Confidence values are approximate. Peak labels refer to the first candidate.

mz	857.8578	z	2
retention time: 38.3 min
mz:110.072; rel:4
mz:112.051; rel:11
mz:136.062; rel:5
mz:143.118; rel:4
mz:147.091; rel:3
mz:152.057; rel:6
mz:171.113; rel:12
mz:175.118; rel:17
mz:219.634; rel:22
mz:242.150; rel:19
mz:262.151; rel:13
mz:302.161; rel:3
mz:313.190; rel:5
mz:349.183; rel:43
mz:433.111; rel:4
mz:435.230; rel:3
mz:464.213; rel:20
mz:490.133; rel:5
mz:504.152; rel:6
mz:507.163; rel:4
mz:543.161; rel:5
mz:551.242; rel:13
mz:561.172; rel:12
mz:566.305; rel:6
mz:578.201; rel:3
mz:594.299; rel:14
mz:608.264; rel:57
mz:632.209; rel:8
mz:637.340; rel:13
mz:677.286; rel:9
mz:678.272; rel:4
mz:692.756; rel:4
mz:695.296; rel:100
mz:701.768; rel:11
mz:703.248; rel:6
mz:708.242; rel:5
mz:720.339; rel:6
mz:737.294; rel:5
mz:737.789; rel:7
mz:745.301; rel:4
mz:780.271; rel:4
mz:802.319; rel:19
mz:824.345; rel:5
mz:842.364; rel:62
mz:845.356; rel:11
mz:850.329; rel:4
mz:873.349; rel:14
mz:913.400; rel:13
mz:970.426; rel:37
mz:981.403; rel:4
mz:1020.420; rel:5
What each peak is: y1 +R = 175.12; y2 +S = 262.15; y3 +S = 349.18; y4 +D = 464.21; y5 +S = 551.24; y6 +G = 608.26; y7 +S = 695.30; y8 +F = 842.36; y9 +A = 913.40; y10 +G = 970.43; y14 2+ = 701.77; y15 2+ +A = 737.29; b2 +VA = 171.11; b3 +A = 242.15; b4 +A = 313.19; b7 +SGH = 594.30; b8 +C(triox) = 745.30; b9 +G = 802.32; b10 +A = 873.35; b11 +F = 1020.42; y7-H2O = 677.29; y7-NH3 = 678.27; y8-H2O = 824.35; y14-H2O 2+ = 692.76; a2 = 143.12; a7 = 566.31; a10 = 845.36; int(SGHC(triox)) = 433.11; imm(H) = 110.07; y15 2+ iso1 = 737.79
Best match: VAAASGHC(triox)GAFSGSDSSR - high
Formula: C66H103N23O29S; Calculated mass: 1713.7013 Da; Precursor error: -0.1 ppm; Intensity explained: 80%; Backbone bonds with an ion: 14 of 17; Species: Homo sapiens

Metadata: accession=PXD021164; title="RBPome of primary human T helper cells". The origin of the sample is Homo sapiens. Recorded for this sample: material: induced regulatory CD4+ T cells; treatment: UV crosslinking; extract: oligo-dT RNA interactome capture eluate, RNase treated. Enzyme used for proteolysis: trypsin. Spectra from Q Exactive HF, fragmentation method HCD.